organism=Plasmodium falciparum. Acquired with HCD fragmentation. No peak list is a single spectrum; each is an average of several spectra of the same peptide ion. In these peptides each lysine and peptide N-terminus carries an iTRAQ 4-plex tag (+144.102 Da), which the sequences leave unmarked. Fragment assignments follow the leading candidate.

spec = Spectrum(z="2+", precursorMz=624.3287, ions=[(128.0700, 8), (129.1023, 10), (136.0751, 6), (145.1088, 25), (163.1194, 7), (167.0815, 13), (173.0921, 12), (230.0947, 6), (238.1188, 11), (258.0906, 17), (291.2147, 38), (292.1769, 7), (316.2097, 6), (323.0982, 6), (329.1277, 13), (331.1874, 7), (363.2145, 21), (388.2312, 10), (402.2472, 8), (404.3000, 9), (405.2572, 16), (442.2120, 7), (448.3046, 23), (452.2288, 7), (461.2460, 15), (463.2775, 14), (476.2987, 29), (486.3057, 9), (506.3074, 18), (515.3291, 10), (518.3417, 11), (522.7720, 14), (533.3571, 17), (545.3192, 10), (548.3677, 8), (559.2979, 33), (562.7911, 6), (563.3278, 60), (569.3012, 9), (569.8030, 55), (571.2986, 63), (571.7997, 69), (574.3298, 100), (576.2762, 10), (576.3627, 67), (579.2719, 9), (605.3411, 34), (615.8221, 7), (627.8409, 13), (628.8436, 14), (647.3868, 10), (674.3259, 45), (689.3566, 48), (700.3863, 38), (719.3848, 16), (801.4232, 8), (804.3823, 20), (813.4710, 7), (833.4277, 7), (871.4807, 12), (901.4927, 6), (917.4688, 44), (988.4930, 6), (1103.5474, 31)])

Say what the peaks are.
461.2460 y4+ | 574.3298 y5+ +L | 689.3566 y6+ +D | 804.3823 y7+ +D | 917.4688 y8+ +L | 331.1874 b1+ +W | 559.2979 b3+ +LD | 674.3259 b4+ +D | 145.1088 whole tag

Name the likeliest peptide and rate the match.
WLDDLGQTR
Probability correct: 99%

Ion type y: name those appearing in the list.
y4, y5, y6, y7 and y8.

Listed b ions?
b1, b3 and b4.